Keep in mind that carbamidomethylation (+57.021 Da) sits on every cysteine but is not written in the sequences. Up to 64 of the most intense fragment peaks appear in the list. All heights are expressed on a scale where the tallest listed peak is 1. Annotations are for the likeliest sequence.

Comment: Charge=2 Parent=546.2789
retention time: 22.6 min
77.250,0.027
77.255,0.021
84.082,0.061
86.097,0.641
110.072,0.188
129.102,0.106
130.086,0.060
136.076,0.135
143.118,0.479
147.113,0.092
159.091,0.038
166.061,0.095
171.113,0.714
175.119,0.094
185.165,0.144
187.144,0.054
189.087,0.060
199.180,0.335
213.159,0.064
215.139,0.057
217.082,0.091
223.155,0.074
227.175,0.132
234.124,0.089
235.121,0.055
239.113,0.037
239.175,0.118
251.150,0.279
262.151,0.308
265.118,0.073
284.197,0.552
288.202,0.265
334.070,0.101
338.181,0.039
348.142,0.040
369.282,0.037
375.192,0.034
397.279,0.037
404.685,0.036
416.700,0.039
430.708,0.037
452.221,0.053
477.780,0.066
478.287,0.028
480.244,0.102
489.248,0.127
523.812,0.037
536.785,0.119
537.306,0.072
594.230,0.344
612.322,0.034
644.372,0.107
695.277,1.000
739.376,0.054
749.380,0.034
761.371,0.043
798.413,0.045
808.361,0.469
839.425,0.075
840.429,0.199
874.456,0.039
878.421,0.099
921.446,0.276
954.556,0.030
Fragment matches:
m/z 86.097: Imm-L/I
m/z 143.118: a(2)
m/z 171.113: b(2)
m/z 175.119: y(1)
m/z 185.165: VL-CO internal
m/z 187.144: IT-CO internal
m/z 199.180: LI-CO internal
m/z 213.159: VL internal
m/z 215.139: IT internal
m/z 227.175: LI internal
m/z 262.151: y(2)
m/z 284.197: b(3)
m/z 348.142: y(6)++
m/z 369.282: a(4)
m/z 397.279: b(4)
m/z 404.685: y(7)++
m/z 452.221: y(8)-H2O++
m/z 594.230: y(5)
m/z 695.277: y(6)
m/z 808.361: y(7)
m/z 921.446: y(8)
Likeliest peptide: AVLITGCDSR 99%
PTMs: only the fixed ones
Molecular formula: C44H78N14O16S
Monoisotopic mass: 1090.5441 Da
Cleavages seen: 6 of 9
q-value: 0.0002
From protein: D-beta-hydroxybutyrate dehydrogenase, mitochondrial (PSYICH_LOCUS14225, A0A9P0GFN1)
Protein's organism: Psylliodes chrysocephalus
Neutral mass: 1090.543 Da

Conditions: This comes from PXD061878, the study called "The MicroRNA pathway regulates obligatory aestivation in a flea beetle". The sample was taken from Psylliodes chrysocephalus. Protease for the digest: trypsin. Setup: Q Exactive, HCD.